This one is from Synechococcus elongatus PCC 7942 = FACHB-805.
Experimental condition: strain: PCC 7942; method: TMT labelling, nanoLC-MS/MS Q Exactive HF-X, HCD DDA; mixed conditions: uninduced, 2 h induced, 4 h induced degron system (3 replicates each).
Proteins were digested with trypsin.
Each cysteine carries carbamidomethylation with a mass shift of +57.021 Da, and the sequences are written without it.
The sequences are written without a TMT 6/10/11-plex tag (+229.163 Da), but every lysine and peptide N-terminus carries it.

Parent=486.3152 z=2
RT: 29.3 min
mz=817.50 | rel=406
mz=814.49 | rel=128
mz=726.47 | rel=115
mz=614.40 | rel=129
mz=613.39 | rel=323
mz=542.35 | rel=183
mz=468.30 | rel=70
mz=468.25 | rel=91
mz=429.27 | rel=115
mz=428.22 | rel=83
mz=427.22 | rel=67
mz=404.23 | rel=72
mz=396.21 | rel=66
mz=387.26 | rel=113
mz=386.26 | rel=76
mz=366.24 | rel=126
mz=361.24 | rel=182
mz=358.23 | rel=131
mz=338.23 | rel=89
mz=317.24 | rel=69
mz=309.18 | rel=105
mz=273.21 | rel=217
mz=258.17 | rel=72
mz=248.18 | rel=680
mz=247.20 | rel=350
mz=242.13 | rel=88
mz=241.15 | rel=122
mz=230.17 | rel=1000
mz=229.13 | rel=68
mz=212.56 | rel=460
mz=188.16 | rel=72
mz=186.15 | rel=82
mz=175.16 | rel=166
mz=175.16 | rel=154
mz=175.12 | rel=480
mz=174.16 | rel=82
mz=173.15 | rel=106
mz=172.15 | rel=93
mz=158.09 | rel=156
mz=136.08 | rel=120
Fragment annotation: 175.12 (y1), 614.40 (y6), 358.23 (b1), 429.27 (b2), 542.35 (b3), 613.39 (b4), 726.47 (b5), 158.09 (y1-NH3), 229.13 (y2-NH3), 230.17 (intact tag)
Sequence: QAIALAR
Confidence in the match: confident
Elemental formula: C40[13C]4H79N12[15N]O11; Calculated monoisotopic mass: 970.6127 Da; Error: +3.3 ppm; Explained intensity: 37%; Bonds covered: 6 of 6; Precursor neutral mass: 970.616 Da; Residues the ladder does not order: none